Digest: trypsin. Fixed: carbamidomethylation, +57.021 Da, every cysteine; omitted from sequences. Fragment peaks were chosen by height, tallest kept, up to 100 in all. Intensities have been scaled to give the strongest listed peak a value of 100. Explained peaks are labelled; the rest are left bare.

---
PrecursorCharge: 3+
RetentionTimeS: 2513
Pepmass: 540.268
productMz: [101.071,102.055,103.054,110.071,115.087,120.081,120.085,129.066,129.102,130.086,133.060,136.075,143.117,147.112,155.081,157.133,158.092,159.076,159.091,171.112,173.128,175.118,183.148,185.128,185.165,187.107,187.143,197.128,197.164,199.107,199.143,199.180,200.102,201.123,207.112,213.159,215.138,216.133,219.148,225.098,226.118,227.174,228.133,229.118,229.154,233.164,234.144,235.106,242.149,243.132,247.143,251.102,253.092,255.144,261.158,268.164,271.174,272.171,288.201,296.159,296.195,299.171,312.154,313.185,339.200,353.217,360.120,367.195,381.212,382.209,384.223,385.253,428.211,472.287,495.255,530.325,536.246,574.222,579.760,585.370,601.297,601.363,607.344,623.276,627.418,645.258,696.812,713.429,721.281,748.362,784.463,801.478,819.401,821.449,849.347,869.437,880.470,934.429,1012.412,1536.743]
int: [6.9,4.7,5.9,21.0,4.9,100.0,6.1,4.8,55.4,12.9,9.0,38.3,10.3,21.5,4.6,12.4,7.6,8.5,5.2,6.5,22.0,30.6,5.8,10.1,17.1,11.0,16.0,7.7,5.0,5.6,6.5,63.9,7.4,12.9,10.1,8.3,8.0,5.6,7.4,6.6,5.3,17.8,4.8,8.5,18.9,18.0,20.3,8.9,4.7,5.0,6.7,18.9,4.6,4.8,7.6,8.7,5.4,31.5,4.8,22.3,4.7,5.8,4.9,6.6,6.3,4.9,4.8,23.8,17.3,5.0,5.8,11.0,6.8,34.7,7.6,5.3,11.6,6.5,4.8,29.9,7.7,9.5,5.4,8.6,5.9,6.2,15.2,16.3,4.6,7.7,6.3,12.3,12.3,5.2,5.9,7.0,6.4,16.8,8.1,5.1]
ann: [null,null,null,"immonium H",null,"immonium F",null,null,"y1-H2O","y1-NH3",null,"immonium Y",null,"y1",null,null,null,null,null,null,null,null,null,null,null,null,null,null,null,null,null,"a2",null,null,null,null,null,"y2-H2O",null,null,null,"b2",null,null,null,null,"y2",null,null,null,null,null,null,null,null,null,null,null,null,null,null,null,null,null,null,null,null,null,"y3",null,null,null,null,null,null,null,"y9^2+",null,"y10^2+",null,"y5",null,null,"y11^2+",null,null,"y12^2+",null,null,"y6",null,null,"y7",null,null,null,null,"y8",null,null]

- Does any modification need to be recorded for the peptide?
  None.

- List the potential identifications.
  ILFSSHDAFGYFSK [99%]

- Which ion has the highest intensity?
  The peak at m/z 120.081 is immonium F: the immonium ion of phenylalanine.

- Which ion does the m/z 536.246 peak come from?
  m/z 536.246 represents y9^2+, namely the last 9 residues (HDAFGYFSK), charge 2+.

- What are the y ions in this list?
  y1, y2, y3, y5, y6, y7, y8, y9, y10, y11 and y12.

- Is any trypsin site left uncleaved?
  There are none.